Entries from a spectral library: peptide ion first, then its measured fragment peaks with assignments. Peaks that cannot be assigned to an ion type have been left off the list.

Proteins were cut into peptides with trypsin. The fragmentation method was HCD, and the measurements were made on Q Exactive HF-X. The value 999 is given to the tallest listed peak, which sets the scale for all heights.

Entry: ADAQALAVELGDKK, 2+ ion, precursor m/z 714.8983
(101.073 275) [Imm-Q]|(102.057 177) [Imm-E]|(129.104 789) [y1-H2O]|(130.089 174) [y1-NH3]|(147.115 446) [y1]|(187.074 294) [b2]|(258.112 313) [b3]|(271.143 158) [internal AQA]|(275.211 367) [y2]|(386.172 383) [b4]
(447.262 192) [y4]|(560.347 244) [y5]|(570.298 212) [b6]|(621.866 347) [y12++]|(671.381 318) [y6-H2O]|(689.393 333) [y6]|(788.462 484) [y7]|(859.500 999) [y8]|(972.585 828) [y9]|(1043.625 842) [y10]
Conf.: secure

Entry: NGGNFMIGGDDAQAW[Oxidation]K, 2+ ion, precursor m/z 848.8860
(129.104 233) [y1-H2O]|(130.088 167) [y1-NH3]|(147.115 423) [y1]|(172.074 248) [b2]|(228.137 132) [internal IGG]|(229.096 204) [b3]|(326.113 141) [b4-NH3]|(343.138 219) [b4]|(349.191 117) [y2]|(386.173 252) [internal DAQA]
(420.230 175) [y3]|(445.188 167) [y8-NH3++]|(473.184 247) [b5-NH3]|(490.209 270) [b5]|(604.220 163) [b6-NH3]|(716.326 162) [b7-H2O]|(734.351 137) [y6]|(906.410 154) [y8]|(963.428 999) [y9]|(1076.513 502) [y10]
(1207.559 450) [y11]|(1354.629 157) [y12]
Conf.: secure

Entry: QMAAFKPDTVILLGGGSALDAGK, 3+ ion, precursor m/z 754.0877
(104.055 100) [Imm-M]|(120.083 315) [Imm-F]|(129.104 200) [y1-H2O]|(147.115 132) [y1]|(187.110 98) [y2-NH3]|(228.137 99) [internal LGG]|(260.110 92) [b2]|(275.175 149) [y3]|(390.203 146) [y4]|(413.208 109) [internal PDTV]
(503.291 105) [y5]|(536.276 98) [b10-H2O++]|(545.280 132) [b10++]|(592.820 137) [b11-H2O++]|(601.824 119) [b11++]|(718.383 118) [y8]|(775.404 293) [y9]|(832.426 999) [y10]|(945.512 359) [y11]|(1058.599 118) [y12]
(1072.524 90) [b10-NH3]|(1089.555 157) [b10]
Conf.: probable

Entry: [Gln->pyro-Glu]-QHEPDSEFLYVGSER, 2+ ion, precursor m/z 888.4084
(120.082 78) [Imm-F]|(175.121 123) [y1]|(213.090 29) [internal PD]|(221.106 153) [a2]|(249.101 787) [b2]|(350.150 141) [a3]|(360.133 25) [b3-H2O]|(378.145 999) [b3]|(391.199 39) [y3]|(429.166 44) [internal EPDS]
(448.220 369) [y4]|(475.199 43) [b4]|(547.291 204) [y5]|(576.237 28) [internal PDSEF]|(590.227 118) [b5]|(677.259 36) [b6]|(699.840 108) [y12++]|(710.354 325) [y6]|(788.292 56) [b7-H2O]|(806.300 82) [b7]
(823.439 179) [y7]|(879.402 140) [p-H2O++]|(953.373 119) [b8]|(970.511 207) [y8]|(1066.457 97) [b9]|(1099.556 69) [y9]|(1186.589 172) [y10]|(1229.533 71) [b10]|(1380.655 33) [y12-H2O]|(1398.669 793) [y12]
(1527.724 71) [y13]
Conf.: secure